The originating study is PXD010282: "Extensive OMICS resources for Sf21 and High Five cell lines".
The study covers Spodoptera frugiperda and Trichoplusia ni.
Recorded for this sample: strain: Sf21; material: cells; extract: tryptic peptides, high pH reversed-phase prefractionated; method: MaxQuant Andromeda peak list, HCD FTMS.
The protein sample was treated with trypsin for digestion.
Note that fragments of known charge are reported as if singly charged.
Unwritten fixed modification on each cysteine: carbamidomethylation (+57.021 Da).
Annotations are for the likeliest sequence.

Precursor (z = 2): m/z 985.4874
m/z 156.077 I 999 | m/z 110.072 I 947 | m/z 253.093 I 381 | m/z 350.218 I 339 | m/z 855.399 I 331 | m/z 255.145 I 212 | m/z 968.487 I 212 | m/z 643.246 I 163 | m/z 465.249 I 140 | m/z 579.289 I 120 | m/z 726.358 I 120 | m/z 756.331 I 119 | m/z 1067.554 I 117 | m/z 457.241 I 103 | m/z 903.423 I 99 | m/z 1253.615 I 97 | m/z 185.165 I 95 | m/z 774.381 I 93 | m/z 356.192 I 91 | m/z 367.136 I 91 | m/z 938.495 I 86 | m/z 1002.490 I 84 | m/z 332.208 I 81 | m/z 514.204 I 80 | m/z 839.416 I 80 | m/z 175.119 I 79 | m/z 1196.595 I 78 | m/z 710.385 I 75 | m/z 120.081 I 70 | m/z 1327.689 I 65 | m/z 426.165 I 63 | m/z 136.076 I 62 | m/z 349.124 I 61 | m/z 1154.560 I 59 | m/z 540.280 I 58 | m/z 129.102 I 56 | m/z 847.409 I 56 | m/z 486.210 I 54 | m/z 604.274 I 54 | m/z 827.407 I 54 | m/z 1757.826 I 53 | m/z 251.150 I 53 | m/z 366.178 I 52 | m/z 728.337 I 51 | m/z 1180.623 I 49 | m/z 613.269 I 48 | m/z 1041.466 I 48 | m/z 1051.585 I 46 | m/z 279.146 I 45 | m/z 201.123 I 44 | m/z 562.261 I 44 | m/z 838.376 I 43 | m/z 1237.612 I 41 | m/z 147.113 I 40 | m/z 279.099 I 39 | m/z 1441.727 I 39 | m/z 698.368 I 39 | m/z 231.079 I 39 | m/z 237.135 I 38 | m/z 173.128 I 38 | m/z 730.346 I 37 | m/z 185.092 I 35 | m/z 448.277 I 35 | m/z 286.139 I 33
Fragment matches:
y_1 +H 156.08
y_2 +V 255.15
y_3 +T 356.19
y_4 +T 457.24
y_5 +M[+15.9949] 604.27
y_7 +GL 774.38
y_8 +E 903.42
y_9 +V 1002.49
y_15 1757.83
b_3 +VIH 350.22
b_4 +D 465.25
b_5 +N 579.29
b_6 +F 726.36
b_7 +E 855.40
b_8 +I 968.49
b_9 +V 1067.55
b_10 +E 1196.60
b_11 +G 1253.62
y_2-H2O 237.14
y_5-CH4SO 540.28
y_7-CH4SO 710.39
y_9-CH4SO 938.50
y_10-CH4SO 1051.59
y_11-CH4SO 1180.62
y_12-CH4SO 1327.69
y_13-CH4SO 1441.73
b_3-H2O 332.21
b_5-NH3 562.26
b_7-NH3 838.38
a_2 185.17
a_7 827.41
internal-TV-CO 173.13
internal-TV 201.12
internal-IH 251.15
internal-HD 253.09
internal-VEG 286.14
internal-IHD 366.18
internal-HDN 367.14
internal-HDNF 514.20
immonium H 110.07
immonium F 120.08
Call: VIHDNFEIVEGLM[+15.9949]TTVH
ID confidence: confident
Alternative assignments: none in contention
PTMs: oxidation on M13
Molecular formula: C87H136N22O28S
Precursor mass error: -0.6 ppm
Bonds covered: 15 of 16
Cleavage: one end was not made by the enzyme